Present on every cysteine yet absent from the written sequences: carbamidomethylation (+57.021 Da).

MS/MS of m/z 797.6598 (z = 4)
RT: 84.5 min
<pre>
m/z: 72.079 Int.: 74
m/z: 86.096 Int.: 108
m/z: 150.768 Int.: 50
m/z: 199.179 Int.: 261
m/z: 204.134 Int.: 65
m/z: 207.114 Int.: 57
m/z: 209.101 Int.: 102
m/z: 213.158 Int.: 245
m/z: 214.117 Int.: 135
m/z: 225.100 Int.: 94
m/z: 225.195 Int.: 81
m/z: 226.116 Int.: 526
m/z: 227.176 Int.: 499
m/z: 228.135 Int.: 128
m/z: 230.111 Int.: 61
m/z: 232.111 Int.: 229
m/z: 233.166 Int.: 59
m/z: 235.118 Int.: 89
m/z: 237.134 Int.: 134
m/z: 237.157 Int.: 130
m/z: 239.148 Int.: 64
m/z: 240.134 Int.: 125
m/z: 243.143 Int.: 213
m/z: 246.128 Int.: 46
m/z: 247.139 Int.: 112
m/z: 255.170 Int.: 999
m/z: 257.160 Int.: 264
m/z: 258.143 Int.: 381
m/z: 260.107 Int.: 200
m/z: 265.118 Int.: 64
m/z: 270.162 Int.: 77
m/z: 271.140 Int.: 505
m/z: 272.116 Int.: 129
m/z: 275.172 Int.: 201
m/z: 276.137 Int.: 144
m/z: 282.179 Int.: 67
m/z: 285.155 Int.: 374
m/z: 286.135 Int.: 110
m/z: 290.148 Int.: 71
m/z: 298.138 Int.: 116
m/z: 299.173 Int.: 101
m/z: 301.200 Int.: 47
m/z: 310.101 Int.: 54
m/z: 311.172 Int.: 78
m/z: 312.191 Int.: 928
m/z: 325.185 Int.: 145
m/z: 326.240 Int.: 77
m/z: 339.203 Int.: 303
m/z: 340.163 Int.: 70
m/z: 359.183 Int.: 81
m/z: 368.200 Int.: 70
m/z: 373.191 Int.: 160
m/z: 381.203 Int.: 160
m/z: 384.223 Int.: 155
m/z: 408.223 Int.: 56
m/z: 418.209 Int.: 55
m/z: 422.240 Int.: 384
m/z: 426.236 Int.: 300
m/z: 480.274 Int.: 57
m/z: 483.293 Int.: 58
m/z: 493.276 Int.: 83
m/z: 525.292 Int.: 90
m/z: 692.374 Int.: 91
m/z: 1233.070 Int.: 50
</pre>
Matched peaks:
b_2 255.17
b_3 312.19
internal-GNV 271.14
a_2 227.18
y_3 422.24
y_2-17 258.14
internal-LGN 285.16
b_4 426.24
y_2-18 257.16
y_2 275.17
internal-LVC 373.19
internal-LGNV 384.22
internal-PQV 325.19
b_2-18 237.16
y_4^2+ 247.14
imm L/I 86.10
internal-VQA 299.17
y_6 692.37
y_4 493.28
imm V 72.08
internal-AAF 290.15
internal-NPQ 340.16
b_4-18 408.22
internal-QAAF 418.21
Top candidate: [Formyl]-LLGNVLVCVLAHHFGHDFNPQVQAAFQK, very weak
Neutral mass: 3186.610 Da

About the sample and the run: Recorded for this sample: extract: tryptic peptide digest. The protein sample was treated with trypsin for digestion. For these measurements the instrument was timsTOF HT.